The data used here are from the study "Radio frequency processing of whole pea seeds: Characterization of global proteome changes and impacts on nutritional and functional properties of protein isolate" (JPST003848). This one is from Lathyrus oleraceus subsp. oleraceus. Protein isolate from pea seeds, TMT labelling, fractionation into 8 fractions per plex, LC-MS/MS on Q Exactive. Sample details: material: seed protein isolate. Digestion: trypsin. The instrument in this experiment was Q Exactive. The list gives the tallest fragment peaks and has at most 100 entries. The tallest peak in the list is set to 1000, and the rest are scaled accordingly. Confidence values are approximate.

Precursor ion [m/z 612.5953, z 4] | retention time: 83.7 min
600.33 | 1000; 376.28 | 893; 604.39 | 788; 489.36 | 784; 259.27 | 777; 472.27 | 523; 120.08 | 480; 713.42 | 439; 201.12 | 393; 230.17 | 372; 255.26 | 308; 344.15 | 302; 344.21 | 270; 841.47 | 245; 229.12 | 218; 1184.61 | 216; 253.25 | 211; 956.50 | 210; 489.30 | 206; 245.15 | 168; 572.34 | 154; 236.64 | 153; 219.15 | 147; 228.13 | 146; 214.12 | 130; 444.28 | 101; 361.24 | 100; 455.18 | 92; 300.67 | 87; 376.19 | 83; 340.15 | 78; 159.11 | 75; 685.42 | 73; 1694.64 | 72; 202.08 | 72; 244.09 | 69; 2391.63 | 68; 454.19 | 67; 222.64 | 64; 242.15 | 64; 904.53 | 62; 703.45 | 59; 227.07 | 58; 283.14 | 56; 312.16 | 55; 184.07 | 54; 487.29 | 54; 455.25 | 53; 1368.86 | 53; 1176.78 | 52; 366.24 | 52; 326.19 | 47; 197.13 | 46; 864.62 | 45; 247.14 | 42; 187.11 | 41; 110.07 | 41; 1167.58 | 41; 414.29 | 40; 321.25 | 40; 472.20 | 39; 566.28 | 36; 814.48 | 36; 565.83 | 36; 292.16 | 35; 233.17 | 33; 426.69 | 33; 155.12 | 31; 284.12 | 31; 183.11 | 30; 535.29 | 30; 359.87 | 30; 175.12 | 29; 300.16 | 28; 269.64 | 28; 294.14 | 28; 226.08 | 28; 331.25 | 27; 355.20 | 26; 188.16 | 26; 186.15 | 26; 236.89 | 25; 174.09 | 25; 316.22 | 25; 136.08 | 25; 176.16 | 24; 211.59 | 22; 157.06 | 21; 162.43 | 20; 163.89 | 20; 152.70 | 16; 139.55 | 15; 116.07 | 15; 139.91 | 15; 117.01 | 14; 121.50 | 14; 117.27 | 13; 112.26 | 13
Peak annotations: 376.28 y1, 489.36 y2, 604.39 y3, 703.45 y4, 904.53 y6, 344.21 b1, 472.27 b2, 600.33 b3, 713.42 b4, 841.47 b5, 956.50 b6, 1184.61 b8, 455.25 b2-NH3, 1167.58 b8-NH3, 316.22 a1, 444.28 a2, 572.34 a3, 685.42 a4, 159.11 int. SV-CO, 174.09 int. NS-CO, 184.07 int. NS-H2O, 187.11 int. SV, 201.12 int. DL-CO, 202.08 int. NS, 219.15 int. FV-CO, 229.12 int. DL, 242.15 int. QL, 244.09 int. QD, 247.14 int. FV, 344.15 int. DLD, 376.19 int. DLF, 472.20 int. QDLD, 120.08 imm F, 230.17 whole tag
Sequences that fit:
1. (tmt)-NQQLQDLDLFVNSVDLK(tmt)	low, 50%
2. (tmt)-NQQLQDLDIFVNSVDIK(tmt)	low, 50%
Leucine and isoleucine cannot be told apart here.
Measured neutral mass: 2446.352 Da